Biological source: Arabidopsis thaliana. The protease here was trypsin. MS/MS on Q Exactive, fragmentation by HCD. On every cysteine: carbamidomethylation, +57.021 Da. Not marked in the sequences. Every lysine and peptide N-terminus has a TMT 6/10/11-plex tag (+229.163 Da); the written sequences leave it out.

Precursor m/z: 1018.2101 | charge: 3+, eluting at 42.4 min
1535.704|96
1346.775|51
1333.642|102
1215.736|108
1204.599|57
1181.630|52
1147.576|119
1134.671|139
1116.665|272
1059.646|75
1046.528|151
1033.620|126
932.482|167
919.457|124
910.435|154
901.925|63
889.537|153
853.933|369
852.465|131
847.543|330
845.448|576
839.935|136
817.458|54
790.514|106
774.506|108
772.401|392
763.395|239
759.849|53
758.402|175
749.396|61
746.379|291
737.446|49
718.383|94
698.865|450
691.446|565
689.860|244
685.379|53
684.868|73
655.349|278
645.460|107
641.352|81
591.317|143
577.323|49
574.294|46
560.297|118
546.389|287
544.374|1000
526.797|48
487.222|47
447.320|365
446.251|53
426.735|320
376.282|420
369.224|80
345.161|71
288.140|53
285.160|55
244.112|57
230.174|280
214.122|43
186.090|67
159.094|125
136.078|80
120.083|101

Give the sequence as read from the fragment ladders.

A precursor at m/z 1018.2101 with charge 3+ means a neutral mass of 3051.608 Da.

y fragments, read from the C-terminus, starting with one water and one proton (19.018):
y1 376.282: +357.264 = K(+229.16)
y2 447.320: +71.038 = A
y3 544.374: +97.054 = P
y4 691.446: +147.072 = F
y5 790.514: +99.068 = V
y6 847.543: +57.029 = G
y7 1033.620: +186.077 = W
y8 1134.671: +101.051 = T
Gap between the last y ion and the whole peptide (MH+): 1917.94 = unidentified residues

From a start of one proton (1.007), the b ions read from the N-terminal end:
b2 446.251: +445.244 = tentatively D + T, or E + S, after taking off the terminal +229.16, order unknown
b3 560.297: +114.046 = N
b4 746.379: +186.082 = W
b5 845.448: +99.069 = V
b6 932.482: +87.034 = S
b7 1046.528: +114.046 = N
b8 1147.576: +101.048 = T
b9 1204.599: +57.023 = G
b10 1333.642: +129.043 = E
b12 1535.704: +202.062 = tentatively A + M, or D + S, order unknown

From b 1535.704, y 1134.671 and the neutral mass: 383.25 = unidentified residues

Putting the steps together: [445.244 Da]NWVSNTGE[202.062 Da][383.25 Da]TWGVFPAK. This is not a full sequence.

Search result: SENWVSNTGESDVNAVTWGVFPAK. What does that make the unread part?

- [+229.1629]-SE: calculated 445.238, observed 445.244
- SD: calculated 202.059, observed 202.062
- VNAV: calculated 383.217, observed 383.25
Peptide mass: 3051.534 Da (calculated).

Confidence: almost certain
Fragment matches: 544.374 -> y3; 845.448 -> b5; 691.446 -> y4; 376.282 -> y1; 447.320 -> y2; 847.543 -> y6; 746.379 -> b4; 230.174 -> cleaved tag; 1116.665 -> y8-H2O; 932.482 -> b6; 1046.528 -> b7; 1134.671 -> y8; 1033.620 -> y7; 159.094 -> Imm-W; 1147.576 -> b8; 560.297 -> b3; 1215.736 -> y9-H2O; 790.514 -> y5; 1333.642 -> b10; 120.083 -> Imm-F; 1535.704 -> b12; 718.383 -> a4; 345.161 -> internal TWG; 186.090 -> internal NA; 1204.599 -> b9; 244.112 -> internal WG; 285.160 -> internal VNA; 817.458 -> a5; 446.251 -> b2; 288.140 -> internal TW; 214.122 -> internal VN